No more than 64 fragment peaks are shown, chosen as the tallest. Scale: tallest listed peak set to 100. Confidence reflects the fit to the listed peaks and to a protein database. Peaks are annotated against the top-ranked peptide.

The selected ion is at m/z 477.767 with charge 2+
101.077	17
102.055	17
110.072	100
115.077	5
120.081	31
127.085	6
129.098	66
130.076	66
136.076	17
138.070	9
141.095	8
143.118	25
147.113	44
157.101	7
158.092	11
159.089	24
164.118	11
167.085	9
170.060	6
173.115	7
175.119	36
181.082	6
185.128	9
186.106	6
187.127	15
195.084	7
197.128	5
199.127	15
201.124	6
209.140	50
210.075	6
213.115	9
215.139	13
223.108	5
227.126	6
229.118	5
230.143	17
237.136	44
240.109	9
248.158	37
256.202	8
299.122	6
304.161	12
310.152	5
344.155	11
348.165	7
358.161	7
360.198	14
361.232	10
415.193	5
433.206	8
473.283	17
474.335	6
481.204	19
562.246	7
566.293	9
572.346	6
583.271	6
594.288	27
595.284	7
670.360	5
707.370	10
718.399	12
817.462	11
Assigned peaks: {"147.113": "y1", "248.158": "y2", "474.335": "y4", "718.399": "y6", "817.462": "y7", "237.136": "b2", "481.204": "b4", "594.288": "b5", "707.370": "b6", "348.165": "b3-H2O", "209.140": "a2", "566.293": "a5", "358.161": "EDL internal", "102.055": "imm. E", "110.072": "imm. H"}
Proposed peptide: HVEDLLTK
Confidence in the match: very strong
Bonds covered: 6 of 7 | Protein match: Nucleoprotein TPR (TPR, P12270) | Protein positions: 253-260 | Protein's organism: Homo sapiens | Order not shown by the fragments: E3-D4

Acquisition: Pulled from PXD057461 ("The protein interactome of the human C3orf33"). Sample species: Homo sapiens. The study maps the protein interaction partners of the poorly characterised human protein C3orf33. U2OS cells stably expressing C3orf33 with an N-terminal or C-terminal 3xFlag tag were used for anti-Flag affinity purification followed by mass spectrometry. RIPA/IP buffer lysis, anti-Flag M2 magnetic bead pull-down, 3xFlag peptide elution, reduction, alkylation, trypsin digestion, C18 desalting; LC-MS/MS on Q Exactive. Recorded for this sample: strain: U2OS; material: cells; genotype: stable expression of 3xFlag-tagged C3orf33; treatment: anti-Flag affinity purification; medium: DMEM high glucose with 10% FBS; extract: anti-Flag bead eluate (3xFlag peptide competition). Protein digestion was performed with trypsin. Recorded on Q Exactive.